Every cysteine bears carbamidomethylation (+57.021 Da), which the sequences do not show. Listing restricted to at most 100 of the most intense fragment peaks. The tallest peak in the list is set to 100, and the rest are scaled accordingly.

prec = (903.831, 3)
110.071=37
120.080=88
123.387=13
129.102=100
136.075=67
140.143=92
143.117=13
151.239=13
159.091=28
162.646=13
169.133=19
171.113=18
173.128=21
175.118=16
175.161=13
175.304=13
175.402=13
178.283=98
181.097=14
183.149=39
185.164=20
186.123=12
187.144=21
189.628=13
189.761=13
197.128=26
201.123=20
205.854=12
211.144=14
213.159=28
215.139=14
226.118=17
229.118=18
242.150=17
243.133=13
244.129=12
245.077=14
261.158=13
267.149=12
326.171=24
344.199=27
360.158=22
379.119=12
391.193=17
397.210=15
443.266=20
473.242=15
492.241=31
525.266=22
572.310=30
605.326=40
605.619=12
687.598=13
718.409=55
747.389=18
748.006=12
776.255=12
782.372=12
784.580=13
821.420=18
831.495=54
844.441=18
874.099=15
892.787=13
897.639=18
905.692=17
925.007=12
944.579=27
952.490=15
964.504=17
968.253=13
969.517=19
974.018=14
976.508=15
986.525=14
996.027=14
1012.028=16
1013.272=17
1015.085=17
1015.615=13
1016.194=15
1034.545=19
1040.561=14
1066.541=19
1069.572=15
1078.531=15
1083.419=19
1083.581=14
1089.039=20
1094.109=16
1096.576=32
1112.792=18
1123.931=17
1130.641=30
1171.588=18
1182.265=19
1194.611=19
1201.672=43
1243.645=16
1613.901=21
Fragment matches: 175.118 y1, 185.164 a2, 213.159 b2, 326.171 internal-VEP, 344.199 b3, 360.158 internal-MVE, 391.193 y3, 397.210 internal-PVEA, 443.266 b4, 492.241 y4, 525.266 internal-PVEAQ, 572.310 b5, 605.326 y5, 718.409 y6, 831.495 y7, 944.579 y8, 1015.615 y9, 1096.576 b10, 1130.641 y10, 1201.672 y11, 1613.901 y15
Top hit: LVMVEPVEAQPTTLADAIILLTESR (confidence 0.99)
Mods: none; Chemical formula: C120H205N29O39S; Calculated mass: 2708.4670 Da; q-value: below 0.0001; Species: Homo sapiens; Observed mass: 2708.471 Da; Residues the ladder does not order: L1-V2, P6-Q10, P11-L14, E23-S24

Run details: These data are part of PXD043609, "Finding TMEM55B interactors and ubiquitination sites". The origin of the sample is Homo sapiens. The study asks how the lysosomal protein TMEM55B coordinates cellular responses to oxidative stress. GFP-tagged TMEM55B (wild type or the PPXY-motif mutant P66A) was immunoprecipitated from U2OS cells treated with or without sodium arsenite, and the interactors and ubiquitination sites of TMEM55B were identified by mass spectrometry. Sample details: strain: U2OS; material: cells; genotype: overexpression of TMEM55B-GFP; extract: GFP immunoprecipitation, gel bands. enzyme=trypsin. Run on Orbitrap Fusion Lumos, fragmented with HCD.